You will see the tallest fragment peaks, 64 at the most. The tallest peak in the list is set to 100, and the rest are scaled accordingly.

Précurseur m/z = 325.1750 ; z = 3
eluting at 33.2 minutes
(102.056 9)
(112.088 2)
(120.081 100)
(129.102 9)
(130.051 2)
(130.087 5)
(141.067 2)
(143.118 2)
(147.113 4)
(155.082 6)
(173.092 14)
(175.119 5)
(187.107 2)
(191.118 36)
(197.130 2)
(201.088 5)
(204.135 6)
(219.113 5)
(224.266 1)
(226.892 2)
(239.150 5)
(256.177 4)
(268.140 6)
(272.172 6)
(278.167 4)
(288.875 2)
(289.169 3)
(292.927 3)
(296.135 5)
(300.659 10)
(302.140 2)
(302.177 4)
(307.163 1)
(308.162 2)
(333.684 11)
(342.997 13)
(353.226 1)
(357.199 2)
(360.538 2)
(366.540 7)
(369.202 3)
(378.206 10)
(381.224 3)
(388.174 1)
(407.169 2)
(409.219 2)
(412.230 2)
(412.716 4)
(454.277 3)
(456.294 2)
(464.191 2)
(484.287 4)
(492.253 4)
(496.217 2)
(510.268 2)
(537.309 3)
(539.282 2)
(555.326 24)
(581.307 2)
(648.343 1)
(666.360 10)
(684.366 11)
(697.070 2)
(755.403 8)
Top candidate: AFAETH[Carbamidomethyl]IK, likely
Assigned peaks: 147.11 y1 +K | 454.28 y3 +H[Carbamidomethyl]I | 555.33 y4 +T | 278.17 y4^2 | 684.37 y5 +E | 755.40 y6 +A | 378.21 y6^2 | 219.11 b2 +AF | 129.10 y1-18 | 130.09 y1-17 | 537.31 y4-18 | 666.36 y5-18 | 333.68 y5-18^2 | 369.20 y6-18^2 | 191.12 a2 | 173.09 internal AE-28 | 201.09 internal AE | 268.14 internal TH[Carbamidomethyl]-28 | 296.14 internal TH[Carbamidomethyl] | 409.22 internal TH[Carbamidomethyl]I | 496.22 internal AETH[Carbamidomethyl] | 102.06 imm. E | 120.08 imm. F

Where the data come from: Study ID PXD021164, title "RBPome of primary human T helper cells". Source organism: Homo sapiens. Recorded for this sample: material: CD4+ T helper cells (TH0 culture); treatment: UV crosslinking; extract: oligo-dT RNA interactome capture eluate, RNase treated. Protein cleavage by trypsin. The instrument in this experiment was Q Exactive HF; ions were fragmented by HCD.